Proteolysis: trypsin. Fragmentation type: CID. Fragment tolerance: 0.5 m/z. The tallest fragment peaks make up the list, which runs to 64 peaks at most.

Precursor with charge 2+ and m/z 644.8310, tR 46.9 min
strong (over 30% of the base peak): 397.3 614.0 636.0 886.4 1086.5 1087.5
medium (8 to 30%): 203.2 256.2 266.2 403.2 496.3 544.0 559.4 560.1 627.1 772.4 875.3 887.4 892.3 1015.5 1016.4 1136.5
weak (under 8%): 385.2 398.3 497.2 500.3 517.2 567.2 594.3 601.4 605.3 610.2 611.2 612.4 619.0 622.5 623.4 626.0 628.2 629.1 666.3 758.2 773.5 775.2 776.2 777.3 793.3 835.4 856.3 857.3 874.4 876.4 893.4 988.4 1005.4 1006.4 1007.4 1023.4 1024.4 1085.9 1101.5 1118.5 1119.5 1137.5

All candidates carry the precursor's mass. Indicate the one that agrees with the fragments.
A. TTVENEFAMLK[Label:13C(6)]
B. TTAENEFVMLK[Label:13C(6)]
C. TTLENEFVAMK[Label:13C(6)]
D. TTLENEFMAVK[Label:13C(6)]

Select B (TTAENEFVMLK[Label:13C(6)]).

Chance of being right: 99%
Fragment matches:
* 1086.5 = y9
* 397.3 = y3
* 636.0 = prec-H2O 2+
* 1087.5 = y9 isotope
* 886.4 = y7
* 1015.5 = y8
* 544.0 = y9 2+
* 887.4 = y7 isotope
* 496.3 = y4
* 772.4 = y6
* 266.2 = y2
* 1136.5 = b10
* 892.3 = b8
* 203.2 = b2
* 1016.4 = y8 isotope
* 256.2 = b3-H2O
* 875.3 = b8-NH3
* 403.2 = b4
* 874.4 = b8-H2O
* 1023.4 = b9
* 773.5 = y6 isotope
* 594.3 = y10 2+
* 1006.4 = b9-NH3
* 1118.5 = b10-H2O
* 629.1 = b6-NH3
* 776.2 = b7-NH3
* 893.4 = b8 isotope
* 1137.5 = b10 isotope
* 876.4 = b8-NH3 isotope
* 1005.4 = b9-H2O
* 497.2 = y4 isotope
* 385.2 = b4-H2O
* 793.3 = b7
* 1024.4 = b9 isotope
* 1007.4 = b9-NH3 isotope
* 517.2 = b5
* 777.3 = b7-NH3 isotope
* 398.3 = y3 isotope